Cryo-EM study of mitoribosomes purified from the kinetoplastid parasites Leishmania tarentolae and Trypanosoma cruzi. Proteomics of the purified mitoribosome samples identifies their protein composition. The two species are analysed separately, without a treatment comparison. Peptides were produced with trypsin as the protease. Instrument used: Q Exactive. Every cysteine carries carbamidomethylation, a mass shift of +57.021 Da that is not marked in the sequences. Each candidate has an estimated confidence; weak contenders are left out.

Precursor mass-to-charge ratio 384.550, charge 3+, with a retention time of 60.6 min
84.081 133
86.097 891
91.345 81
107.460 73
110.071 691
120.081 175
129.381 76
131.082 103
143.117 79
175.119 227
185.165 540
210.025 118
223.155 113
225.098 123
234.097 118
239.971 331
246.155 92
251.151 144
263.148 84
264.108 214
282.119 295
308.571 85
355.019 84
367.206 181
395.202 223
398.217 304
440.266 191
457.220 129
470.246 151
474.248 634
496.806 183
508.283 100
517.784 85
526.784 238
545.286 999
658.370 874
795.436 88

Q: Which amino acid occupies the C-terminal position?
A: Arginine, symbol R.

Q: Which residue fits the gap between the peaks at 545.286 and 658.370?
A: The difference is 113.084, which corresponds to leucine or isoleucine (L/I), residue mass 113.084.

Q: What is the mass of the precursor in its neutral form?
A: The expression (m/z − 1.00728) × 3 evaluates to 1150.628 Da.

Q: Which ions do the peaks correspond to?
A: 86.097 is Imm-L/I, 110.071 is Imm-H, 175.119 is y1, 185.165 is a2, 223.155 is int(HL-CO), 225.098 is int(SH), 246.155 is y2, 251.151 is int(HL), 264.108 is int(GSH-H2O), 282.119 is int(GSH), 395.202 is int(LGSH), 398.217 is y7^2+, 457.220 is y4-NH3, 470.246 is y9^2+, 474.248 is y4, 517.784 is y10-H2O^2+, 526.784 is y10^2+, 545.286 is y5, 658.370 is y6, 795.436 is y7

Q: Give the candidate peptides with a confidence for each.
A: VLGSHLAPMAR, very high, 99%

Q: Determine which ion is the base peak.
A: For m/z 545.286, the assignment is y5: the last 5 residues (APMAR), charge 1+.

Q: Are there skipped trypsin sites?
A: None were missed.

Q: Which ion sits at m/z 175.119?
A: For m/z 175.119, the assignment is y1: the last residue (R), charge 1+.

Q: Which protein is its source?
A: Putative mitochondrial RNA binding complex 1 subunit (C3747_19g192, A0A2V2XER3, Trypanosoma cruzi), residues 470 to 480 (not unique: other genes encoding it, 1).